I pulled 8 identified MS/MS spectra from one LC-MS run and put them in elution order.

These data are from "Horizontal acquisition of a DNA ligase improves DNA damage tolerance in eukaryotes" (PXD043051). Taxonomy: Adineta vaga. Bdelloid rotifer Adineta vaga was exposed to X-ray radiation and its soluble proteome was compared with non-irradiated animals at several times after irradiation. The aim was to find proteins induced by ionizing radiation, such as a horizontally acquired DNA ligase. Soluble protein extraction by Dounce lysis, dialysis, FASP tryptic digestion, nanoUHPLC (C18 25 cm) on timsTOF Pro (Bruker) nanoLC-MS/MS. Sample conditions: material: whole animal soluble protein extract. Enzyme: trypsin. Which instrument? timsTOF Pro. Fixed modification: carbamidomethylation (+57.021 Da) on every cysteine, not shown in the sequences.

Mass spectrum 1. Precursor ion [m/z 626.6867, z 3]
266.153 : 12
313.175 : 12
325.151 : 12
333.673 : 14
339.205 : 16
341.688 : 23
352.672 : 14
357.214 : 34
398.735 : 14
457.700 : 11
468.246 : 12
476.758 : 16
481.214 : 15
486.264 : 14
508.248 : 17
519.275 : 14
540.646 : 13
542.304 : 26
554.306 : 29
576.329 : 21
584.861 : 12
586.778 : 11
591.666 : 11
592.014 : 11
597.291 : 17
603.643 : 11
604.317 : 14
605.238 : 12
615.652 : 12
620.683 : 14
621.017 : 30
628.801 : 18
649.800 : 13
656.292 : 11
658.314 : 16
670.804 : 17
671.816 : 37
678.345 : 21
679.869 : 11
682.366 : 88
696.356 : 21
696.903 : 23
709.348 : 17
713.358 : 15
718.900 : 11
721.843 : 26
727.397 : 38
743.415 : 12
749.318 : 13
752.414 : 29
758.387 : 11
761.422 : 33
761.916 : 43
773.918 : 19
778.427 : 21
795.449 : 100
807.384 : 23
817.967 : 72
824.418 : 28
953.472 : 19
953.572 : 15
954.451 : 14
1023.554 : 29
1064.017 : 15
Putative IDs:
1. DKIEQIKDILQEIHR - 99%
Mods: none | Backbone bonds with an ion: 8 of 14
Fragment annotation:
266.153 : 12 [?]
313.175 : 12 [?]
325.151 : 12 [?]
333.673 : 14 [?]
339.205 : 16 [b3-H2O]
341.688 : 23 [y5 2+]
352.672 : 14 [?]
357.214 : 34 [b3]
398.735 : 14 [?]
457.700 : 11 [?]
468.246 : 12 [b4-H2O]
476.758 : 16 [b8-H2O 2+]
481.214 : 15 [?]
486.264 : 14 [b4]
508.248 : 17 [?]
519.275 : 14 [?]
540.646 : 13 [?]
542.304 : 26 [b9 2+]
554.306 : 29 [y4]
576.329 : 21 [y9 2+]
584.861 : 12 [?]
586.778 : 11 [?]
591.666 : 11 [?]
592.014 : 11 [?]
597.291 : 17 [b5-NH3]
603.643 : 11 [?]
604.317 : 14 [?]
605.238 : 12 [?]
615.652 : 12 [?]
620.683 : 14 [precursor-H2O 3+]
621.017 : 30 [precursor-NH3 3+]
628.801 : 18 [?]
649.800 : 13 [?]
656.292 : 11 [?]
658.314 : 16 [?]
670.804 : 17 [?]
671.816 : 37 [?]
678.345 : 21 [?]
679.869 : 11 [?]
682.366 : 88 [y5]
696.356 : 21 [?]
696.903 : 23 [y11 2+]
709.348 : 17 [?]
713.358 : 15 [?]
718.900 : 11 [?]
721.843 : 26 [?]
727.397 : 38 [b6]
743.415 : 12 [?]
749.318 : 13 [?]
752.414 : 29 [y12-H2O 2+]
758.387 : 11 [?]
761.422 : 33 [y12 2+]
761.916 : 43 [?]
773.918 : 19 [?]
778.427 : 21 [y6-NH3]
795.449 : 100 [y6]
807.384 : 23 [?]
817.967 : 72 [y13 2+]
824.418 : 28 [?]
953.472 : 19 [?]
953.572 : 15 [?]
954.451 : 14 [?]
1023.554 : 29 [y8]
1064.017 : 15 [?]

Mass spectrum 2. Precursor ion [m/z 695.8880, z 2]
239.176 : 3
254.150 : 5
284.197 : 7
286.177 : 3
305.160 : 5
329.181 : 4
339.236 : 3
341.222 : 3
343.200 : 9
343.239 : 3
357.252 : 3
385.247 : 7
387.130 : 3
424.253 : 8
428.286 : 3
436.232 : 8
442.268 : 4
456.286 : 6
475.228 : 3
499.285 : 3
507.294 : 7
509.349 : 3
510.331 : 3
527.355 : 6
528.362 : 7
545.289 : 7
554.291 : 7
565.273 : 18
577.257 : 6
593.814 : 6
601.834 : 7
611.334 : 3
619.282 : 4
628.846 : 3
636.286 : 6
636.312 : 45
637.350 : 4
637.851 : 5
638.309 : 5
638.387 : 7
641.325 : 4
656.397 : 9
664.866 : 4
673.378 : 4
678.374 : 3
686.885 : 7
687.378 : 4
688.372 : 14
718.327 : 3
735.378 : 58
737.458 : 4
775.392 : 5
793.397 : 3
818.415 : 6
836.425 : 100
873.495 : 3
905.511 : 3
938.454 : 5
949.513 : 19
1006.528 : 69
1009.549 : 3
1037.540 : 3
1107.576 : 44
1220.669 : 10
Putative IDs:
1. VALTGLTVAENFR - 99%
Mods: none | Backbone bonds with an ion: 9 of 12
Fragment annotation:
239.176 : 3 [?]
254.150 : 5 [?]
284.197 : 7 [b3]
286.177 : 3 [ALT internal]
305.160 : 5 [y2-NH3]
329.181 : 4 [?]
339.236 : 3 [?]
341.222 : 3 [?]
343.200 : 9 [ALTG internal]
343.239 : 3 [?]
357.252 : 3 [a4]
385.247 : 7 [b4]
387.130 : 3 [?]
424.253 : 8 [b5-H2O]
428.286 : 3 [?]
436.232 : 8 [y3]
442.268 : 4 [b5]
456.286 : 6 [?]
475.228 : 3 [?]
499.285 : 3 [?]
507.294 : 7 [?]
509.349 : 3 [?]
510.331 : 3 [?]
527.355 : 6 [?]
528.362 : 7 [?]
545.289 : 7 [y10-H2O 2+]
554.291 : 7 [y10 2+]
565.273 : 18 [y4]
577.257 : 6 [?]
593.814 : 6 [?]
601.834 : 7 [y11-H2O 2+]
611.334 : 3 [?]
619.282 : 4 [y5-NH3]
628.846 : 3 [?]
636.286 : 6 [?]
636.312 : 45 [y5]
637.350 : 4 [y12-H2O 2+]
637.851 : 5 [y12-NH3 2+]
638.309 : 5 [?]
638.387 : 7 [b7-H2O]
641.325 : 4 [?]
656.397 : 9 [b7]
664.866 : 4 [?]
673.378 : 4 [?]
678.374 : 3 [?]
686.885 : 7 [precursor-H2O 2+]
687.378 : 4 [precursor-NH3 2+]
688.372 : 14 [?]
718.327 : 3 [?]
735.378 : 58 [y6]
737.458 : 4 [b8-H2O]
775.392 : 5 [?]
793.397 : 3 [?]
818.415 : 6 [y7-H2O]
836.425 : 100 [y7]
873.495 : 3 [?]
905.511 : 3 [?]
938.454 : 5 [?]
949.513 : 19 [y8]
1006.528 : 69 [y9]
1009.549 : 3 [?]
1037.540 : 3 [?]
1107.576 : 44 [y10]
1220.669 : 10 [y11]

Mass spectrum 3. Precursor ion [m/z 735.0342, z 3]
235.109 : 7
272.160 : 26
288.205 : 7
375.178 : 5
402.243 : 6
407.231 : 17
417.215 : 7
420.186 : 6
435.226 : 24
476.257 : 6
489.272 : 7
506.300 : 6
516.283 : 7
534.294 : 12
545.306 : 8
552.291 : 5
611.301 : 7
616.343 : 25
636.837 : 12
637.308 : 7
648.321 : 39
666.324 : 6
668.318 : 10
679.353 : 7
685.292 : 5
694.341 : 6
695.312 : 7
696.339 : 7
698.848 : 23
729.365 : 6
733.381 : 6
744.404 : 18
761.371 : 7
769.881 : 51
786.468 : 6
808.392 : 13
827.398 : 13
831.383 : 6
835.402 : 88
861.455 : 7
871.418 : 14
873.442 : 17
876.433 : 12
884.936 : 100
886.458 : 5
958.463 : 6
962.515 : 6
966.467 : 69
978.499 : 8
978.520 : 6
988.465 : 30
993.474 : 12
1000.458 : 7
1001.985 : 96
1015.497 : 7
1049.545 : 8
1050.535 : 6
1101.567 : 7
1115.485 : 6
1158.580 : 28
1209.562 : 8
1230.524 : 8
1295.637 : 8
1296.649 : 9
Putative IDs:
1. SLAYVMAATHGLDEQAEQLR - 99%
Mods: none | Backbone bonds with an ion: 15 of 19
Fragment annotation:
235.109 : 7 [AY internal]
272.160 : 26 [b3]
288.205 : 7 [y2]
375.178 : 5 [?]
402.243 : 6 [?]
407.231 : 17 [a4]
417.215 : 7 [b4-H2O]
420.186 : 6 [?]
435.226 : 24 [b4]
476.257 : 6 [?]
489.272 : 7 [?]
506.300 : 6 [a5]
516.283 : 7 [b5-H2O]
534.294 : 12 [b5]
545.306 : 8 [y4]
552.291 : 5 [?]
611.301 : 7 [?]
616.343 : 25 [y5]
636.837 : 12 [?]
637.308 : 7 [?]
648.321 : 39 [y11 2+]
666.324 : 6 [?]
668.318 : 10 [?]
679.353 : 7 [?]
685.292 : 5 [?]
694.341 : 6 [?]
695.312 : 7 [?]
696.339 : 7 [?]
698.848 : 23 [y12 2+]
729.365 : 6 [precursor-NH3 3+]
733.381 : 6 [?]
744.404 : 18 [y6]
761.371 : 7 [y14-NH3 2+]
769.881 : 51 [y14 2+]
786.468 : 6 [?]
808.392 : 13 [?]
827.398 : 13 [?]
831.383 : 6 [?]
835.402 : 88 [y15 2+]
861.455 : 7 [?]
871.418 : 14 [?]
873.442 : 17 [y7]
876.433 : 12 [y16-NH3 2+]
884.936 : 100 [y16 2+]
886.458 : 5 [?]
958.463 : 6 [b18 2+]
962.515 : 6 [?]
966.467 : 69 [y17 2+]
978.499 : 8 [?]
978.520 : 6 [?]
988.465 : 30 [y8]
993.474 : 12 [y18-NH3 2+]
1000.458 : 7 [?]
1001.985 : 96 [y18 2+]
1015.497 : 7 [?]
1049.545 : 8 [?]
1050.535 : 6 [?]
1101.567 : 7 [y9]
1115.485 : 6 [?]
1158.580 : 28 [y10]
1209.562 : 8 [?]
1230.524 : 8 [?]
1295.637 : 8 [y11]
1296.649 : 9 [y11 iso1]

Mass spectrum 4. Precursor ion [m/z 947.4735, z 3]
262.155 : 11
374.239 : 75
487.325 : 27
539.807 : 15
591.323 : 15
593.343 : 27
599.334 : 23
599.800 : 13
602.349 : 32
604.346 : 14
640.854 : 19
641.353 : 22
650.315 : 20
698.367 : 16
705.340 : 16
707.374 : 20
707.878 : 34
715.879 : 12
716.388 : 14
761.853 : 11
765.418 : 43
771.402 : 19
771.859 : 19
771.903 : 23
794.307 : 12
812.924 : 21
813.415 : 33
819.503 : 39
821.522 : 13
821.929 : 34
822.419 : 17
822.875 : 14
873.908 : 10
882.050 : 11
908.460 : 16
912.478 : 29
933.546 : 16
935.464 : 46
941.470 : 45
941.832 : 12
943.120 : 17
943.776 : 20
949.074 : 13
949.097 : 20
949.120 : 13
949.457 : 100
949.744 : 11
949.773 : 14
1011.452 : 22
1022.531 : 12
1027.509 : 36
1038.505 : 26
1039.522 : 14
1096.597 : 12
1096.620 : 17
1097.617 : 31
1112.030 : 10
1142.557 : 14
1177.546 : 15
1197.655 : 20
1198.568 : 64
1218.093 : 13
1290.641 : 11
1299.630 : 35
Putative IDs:
1. LLTQHLLNYTTDQTGNDFYDILNK - 99%
Mods: none | Backbone bonds with an ion: 16 of 23
Fragment annotation:
262.155 : 11 [?]
374.239 : 75 [y3]
487.325 : 27 [y4]
539.807 : 15 [b9-H2O 2+]
591.323 : 15 [?]
593.343 : 27 [b5]
599.334 : 23 [b10 2+]
599.800 : 13 [y10 2+]
602.349 : 32 [y5]
604.346 : 14 [?]
640.854 : 19 [b11-H2O 2+]
641.353 : 22 [b11-NH3 2+]
650.315 : 20 [y11 2+]
698.367 : 16 [b12-H2O 2+]
705.340 : 16 [y12-H2O 2+]
707.374 : 20 [b12 2+]
707.878 : 34 [b12 2+ iso1]
715.879 : 12 [?]
716.388 : 14 [?]
761.853 : 11 [?]
765.418 : 43 [y6]
771.402 : 19 [b13 2+]
771.859 : 19 [y13 2+]
771.903 : 23 [b13 2+ iso1]
794.307 : 12 [?]
812.924 : 21 [b14-H2O 2+]
813.415 : 33 [b14-NH3 2+]
819.503 : 39 [b7]
821.522 : 13 [?]
821.929 : 34 [b14 2+]
822.419 : 17 [?]
822.875 : 14 [?]
873.908 : 10 [?]
882.050 : 11 [?]
908.460 : 16 [?]
912.478 : 29 [y7]
933.546 : 16 [b8]
935.464 : 46 [?]
941.470 : 45 [precursor-H2O 3+]
941.832 : 12 [?]
943.120 : 17 [?]
943.776 : 20 [?]
949.074 : 13 [?]
949.097 : 20 [?]
949.120 : 13 [?]
949.457 : 100 [?]
949.744 : 11 [?]
949.773 : 14 [?]
1011.452 : 22 [y17 2+]
1022.531 : 12 [?]
1027.509 : 36 [y8]
1038.505 : 26 [b18 2+]
1039.522 : 14 [?]
1096.597 : 12 [?]
1096.620 : 17 [b9]
1097.617 : 31 [?]
1112.030 : 10 [?]
1142.557 : 14 [?]
1177.546 : 15 [b20 2+]
1197.655 : 20 [b10]
1198.568 : 64 [y10]
1218.093 : 13 [?]
1290.641 : 11 [b22 2+]
1299.630 : 35 [y11]

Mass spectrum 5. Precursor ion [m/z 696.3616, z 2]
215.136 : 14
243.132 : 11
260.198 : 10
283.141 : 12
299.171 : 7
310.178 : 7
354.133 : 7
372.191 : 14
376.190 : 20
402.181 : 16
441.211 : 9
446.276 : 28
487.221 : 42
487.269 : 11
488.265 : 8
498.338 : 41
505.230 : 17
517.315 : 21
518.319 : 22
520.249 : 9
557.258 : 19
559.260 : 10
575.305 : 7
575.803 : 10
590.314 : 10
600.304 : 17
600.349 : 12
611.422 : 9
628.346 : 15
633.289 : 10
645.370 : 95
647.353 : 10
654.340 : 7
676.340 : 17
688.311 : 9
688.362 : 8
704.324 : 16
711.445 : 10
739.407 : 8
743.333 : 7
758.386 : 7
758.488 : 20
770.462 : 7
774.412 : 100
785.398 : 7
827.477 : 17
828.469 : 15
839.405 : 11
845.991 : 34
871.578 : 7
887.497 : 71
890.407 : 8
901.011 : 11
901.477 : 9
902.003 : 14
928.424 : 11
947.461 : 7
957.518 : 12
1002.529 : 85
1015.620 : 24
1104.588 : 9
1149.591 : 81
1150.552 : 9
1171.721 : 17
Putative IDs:
1. EIFDLEQAWLK - 99%
Mods: none | Backbone bonds with an ion: 8 of 10
Fragment annotation:
215.136 : 14 [a2]
243.132 : 11 [b2]
260.198 : 10 [y2]
283.141 : 12 [?]
299.171 : 7 [?]
310.178 : 7 [?]
354.133 : 7 [?]
372.191 : 14 [b3-H2O]
376.190 : 20 [IFD internal]
402.181 : 16 [?]
441.211 : 9 [?]
446.276 : 28 [y3]
487.221 : 42 [b4-H2O]
487.269 : 11 [?]
488.265 : 8 [?]
498.338 : 41 [?]
505.230 : 17 [b4]
517.315 : 21 [y4]
518.319 : 22 [?]
520.249 : 9 [?]
557.258 : 19 [?]
559.260 : 10 [?]
575.305 : 7 [y9 2+]
575.803 : 10 [y9 2+ iso1]
590.314 : 10 [?]
600.304 : 17 [b5-H2O]
600.349 : 12 [?]
611.422 : 9 [?]
628.346 : 15 [y5-NH3]
633.289 : 10 [?]
645.370 : 95 [y5]
647.353 : 10 [?]
654.340 : 7 [?]
676.340 : 17 [?]
688.311 : 9 [?]
688.362 : 8 [?]
704.324 : 16 [?]
711.445 : 10 [?]
739.407 : 8 [?]
743.333 : 7 [?]
758.386 : 7 [?]
758.488 : 20 [?]
770.462 : 7 [?]
774.412 : 100 [y6]
785.398 : 7 [?]
827.477 : 17 [?]
828.469 : 15 [?]
839.405 : 11 [?]
845.991 : 34 [?]
871.578 : 7 [?]
887.497 : 71 [y7]
890.407 : 8 [?]
901.011 : 11 [?]
901.477 : 9 [?]
902.003 : 14 [?]
928.424 : 11 [b8-H2O]
947.461 : 7 [?]
957.518 : 12 [?]
1002.529 : 85 [y8]
1015.620 : 24 [?]
1104.588 : 9 [?]
1149.591 : 81 [y9]
1150.552 : 9 [?]
1171.721 : 17 [?]

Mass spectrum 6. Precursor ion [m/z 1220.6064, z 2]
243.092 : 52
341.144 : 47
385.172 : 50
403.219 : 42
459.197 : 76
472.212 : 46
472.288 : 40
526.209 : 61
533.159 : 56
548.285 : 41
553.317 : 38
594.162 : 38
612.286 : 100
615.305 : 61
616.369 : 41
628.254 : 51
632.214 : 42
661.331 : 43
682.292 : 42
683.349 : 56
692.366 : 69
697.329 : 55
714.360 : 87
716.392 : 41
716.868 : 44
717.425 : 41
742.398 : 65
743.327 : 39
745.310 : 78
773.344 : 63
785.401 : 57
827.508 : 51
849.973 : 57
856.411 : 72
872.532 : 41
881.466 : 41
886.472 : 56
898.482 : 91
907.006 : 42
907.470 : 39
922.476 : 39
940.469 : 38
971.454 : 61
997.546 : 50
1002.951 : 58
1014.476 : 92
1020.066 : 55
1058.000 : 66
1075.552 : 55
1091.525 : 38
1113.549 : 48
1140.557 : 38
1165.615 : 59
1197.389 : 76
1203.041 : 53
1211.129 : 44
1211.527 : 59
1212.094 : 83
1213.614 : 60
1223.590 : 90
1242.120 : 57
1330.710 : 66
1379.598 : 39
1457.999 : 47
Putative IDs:
1. INVQCVALVNDTVGTLMACAYK - 90%
Mods: only the fixed ones | Backbone bonds with an ion: 9 of 21
Fragment annotation:
243.092 : 52 [?]
341.144 : 47 [?]
385.172 : 50 [?]
403.219 : 42 [?]
459.197 : 76 [?]
472.212 : 46 [?]
472.288 : 40 [?]
526.209 : 61 [?]
533.159 : 56 [?]
548.285 : 41 [?]
553.317 : 38 [?]
594.162 : 38 [?]
612.286 : 100 [y5]
615.305 : 61 [?]
616.369 : 41 [?]
628.254 : 51 [?]
632.214 : 42 [?]
661.331 : 43 [?]
682.292 : 42 [?]
683.349 : 56 [?]
692.366 : 69 [?]
697.329 : 55 [b6-NH3]
714.360 : 87 [b6]
716.392 : 41 [?]
716.868 : 44 [?]
717.425 : 41 [?]
742.398 : 65 [?]
743.327 : 39 [y6]
745.310 : 78 [?]
773.344 : 63 [?]
785.401 : 57 [b7]
827.508 : 51 [?]
849.973 : 57 [?]
856.411 : 72 [y7]
872.532 : 41 [?]
881.466 : 41 [b8-NH3]
886.472 : 56 [?]
898.482 : 91 [b8]
907.006 : 42 [?]
907.470 : 39 [?]
922.476 : 39 [?]
940.469 : 38 [?]
971.454 : 61 [?]
997.546 : 50 [b9]
1002.951 : 58 [?]
1014.476 : 92 [y9]
1020.066 : 55 [?]
1058.000 : 66 [?]
1075.552 : 55 [?]
1091.525 : 38 [?]
1113.549 : 48 [y10]
1140.557 : 38 [?]
1165.615 : 59 [?]
1197.389 : 76 [?]
1203.041 : 53 [?]
1211.129 : 44 [?]
1211.527 : 59 [?]
1212.094 : 83 [precursor-NH3 2+]
1213.614 : 60 [?]
1223.590 : 90 [?]
1242.120 : 57 [?]
1330.710 : 66 [?]
1379.598 : 39 [?]
1457.999 : 47 [?]

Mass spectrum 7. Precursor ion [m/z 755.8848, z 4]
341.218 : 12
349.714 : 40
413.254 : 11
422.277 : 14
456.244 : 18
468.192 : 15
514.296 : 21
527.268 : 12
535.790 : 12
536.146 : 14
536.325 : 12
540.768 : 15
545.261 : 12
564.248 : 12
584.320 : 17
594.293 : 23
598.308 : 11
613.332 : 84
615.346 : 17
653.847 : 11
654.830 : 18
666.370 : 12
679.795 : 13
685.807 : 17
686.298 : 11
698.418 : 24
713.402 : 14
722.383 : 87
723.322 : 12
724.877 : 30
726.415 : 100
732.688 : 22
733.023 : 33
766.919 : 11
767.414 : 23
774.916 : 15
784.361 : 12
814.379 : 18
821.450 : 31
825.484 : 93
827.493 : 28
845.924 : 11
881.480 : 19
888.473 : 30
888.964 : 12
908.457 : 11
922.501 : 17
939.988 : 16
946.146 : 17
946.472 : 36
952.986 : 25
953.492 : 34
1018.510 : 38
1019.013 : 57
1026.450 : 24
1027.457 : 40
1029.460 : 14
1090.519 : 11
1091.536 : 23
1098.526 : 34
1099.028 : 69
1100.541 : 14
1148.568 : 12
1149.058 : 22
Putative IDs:
1. ALGKQDIICMEDLVHEVFTVGENFKK - 90%
Mods: only the fixed ones | Backbone bonds with an ion: 11 of 25
Fragment annotation:
341.218 : 12 [?]
349.714 : 40 [?]
413.254 : 11 [?]
422.277 : 14 [y3]
456.244 : 18 [?]
468.192 : 15 [?]
514.296 : 21 [?]
527.268 : 12 [?]
535.790 : 12 [?]
536.146 : 14 [CMED internal]
536.325 : 12 [y4]
540.768 : 15 [?]
545.261 : 12 [?]
564.248 : 12 [?]
584.320 : 17 [?]
594.293 : 23 [?]
598.308 : 11 [?]
613.332 : 84 [b6]
615.346 : 17 [?]
653.847 : 11 [?]
654.830 : 18 [?]
666.370 : 12 [?]
679.795 : 13 [?]
685.807 : 17 [?]
686.298 : 11 [?]
698.418 : 24 [a7]
713.402 : 14 [?]
722.383 : 87 [y6]
723.322 : 12 [?]
724.877 : 30 [?]
726.415 : 100 [b7]
732.688 : 22 [?]
733.023 : 33 [?]
766.919 : 11 [?]
767.414 : 23 [y13 2+]
774.916 : 15 [?]
784.361 : 12 [?]
814.379 : 18 [?]
821.450 : 31 [y7]
825.484 : 93 [?]
827.493 : 28 [?]
845.924 : 11 [?]
881.480 : 19 [y15 2+]
888.473 : 30 [?]
888.964 : 12 [?]
908.457 : 11 [?]
922.501 : 17 [y8]
939.988 : 16 [?]
946.146 : 17 [y24 3+]
946.472 : 36 [?]
952.986 : 25 [?]
953.492 : 34 [?]
1018.510 : 38 [?]
1019.013 : 57 [?]
1026.450 : 24 [?]
1027.457 : 40 [?]
1029.460 : 14 [?]
1090.519 : 11 [?]
1091.536 : 23 [y18 2+]
1098.526 : 34 [?]
1099.028 : 69 [?]
1100.541 : 14 [b19 2+]
1148.568 : 12 [?]
1149.058 : 22 [?]

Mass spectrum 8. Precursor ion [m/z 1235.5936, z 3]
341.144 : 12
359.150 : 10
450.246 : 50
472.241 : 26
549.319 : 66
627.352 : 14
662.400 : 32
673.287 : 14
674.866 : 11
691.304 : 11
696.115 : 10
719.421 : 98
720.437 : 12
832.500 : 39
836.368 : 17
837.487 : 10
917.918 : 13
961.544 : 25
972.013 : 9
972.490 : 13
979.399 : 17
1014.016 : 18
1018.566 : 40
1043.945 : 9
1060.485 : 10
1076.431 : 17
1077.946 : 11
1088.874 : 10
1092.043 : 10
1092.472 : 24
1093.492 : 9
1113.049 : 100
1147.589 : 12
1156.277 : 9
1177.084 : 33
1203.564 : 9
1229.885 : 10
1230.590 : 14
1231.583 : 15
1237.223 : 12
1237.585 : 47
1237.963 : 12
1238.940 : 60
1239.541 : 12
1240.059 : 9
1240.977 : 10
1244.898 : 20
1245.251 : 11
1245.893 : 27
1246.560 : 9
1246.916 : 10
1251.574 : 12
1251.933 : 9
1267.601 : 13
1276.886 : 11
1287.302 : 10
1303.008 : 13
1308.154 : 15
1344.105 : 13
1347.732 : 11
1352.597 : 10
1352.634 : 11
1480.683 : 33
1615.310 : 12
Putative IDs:
1. SEEMTLCQLFLQPDAAYSCISELGELGIVQFR - 90%
Mods: only the fixed ones | Backbone bonds with an ion: 14 of 31
Fragment annotation:
341.144 : 12 [QPD internal]
359.150 : 10 [?]
450.246 : 50 [y3]
472.241 : 26 [?]
549.319 : 66 [y4]
627.352 : 14 [?]
662.400 : 32 [y5]
673.287 : 14 [b6-H2O]
674.866 : 11 [?]
691.304 : 11 [b6]
696.115 : 10 [?]
719.421 : 98 [y6]
720.437 : 12 [?]
832.500 : 39 [y7]
836.368 : 17 [?]
837.487 : 10 [?]
917.918 : 13 [?]
961.544 : 25 [y8]
972.013 : 9 [?]
972.490 : 13 [?]
979.399 : 17 [b8]
1014.016 : 18 [?]
1018.566 : 40 [y9]
1043.945 : 9 [?]
1060.485 : 10 [?]
1076.431 : 17 [?]
1077.946 : 11 [?]
1088.874 : 10 [?]
1092.043 : 10 [?]
1092.472 : 24 [b9]
1093.492 : 9 [?]
1113.049 : 100 [y20 2+]
1147.589 : 12 [?]
1156.277 : 9 [?]
1177.084 : 33 [y21 2+]
1203.564 : 9 [?]
1229.885 : 10 [?]
1230.590 : 14 [?]
1231.583 : 15 [?]
1237.223 : 12 [?]
1237.585 : 47 [?]
1237.963 : 12 [?]
1238.940 : 60 [?]
1239.541 : 12 [b10]
1240.059 : 9 [?]
1240.977 : 10 [?]
1244.898 : 20 [?]
1245.251 : 11 [?]
1245.893 : 27 [?]
1246.560 : 9 [?]
1246.916 : 10 [?]
1251.574 : 12 [?]
1251.933 : 9 [?]
1267.601 : 13 [?]
1276.886 : 11 [?]
1287.302 : 10 [?]
1303.008 : 13 [?]
1308.154 : 15 [?]
1344.105 : 13 [?]
1347.732 : 11 [y12]
1352.597 : 10 [?]
1352.634 : 11 [b11]
1480.683 : 33 [b12]
1615.310 : 12 [?]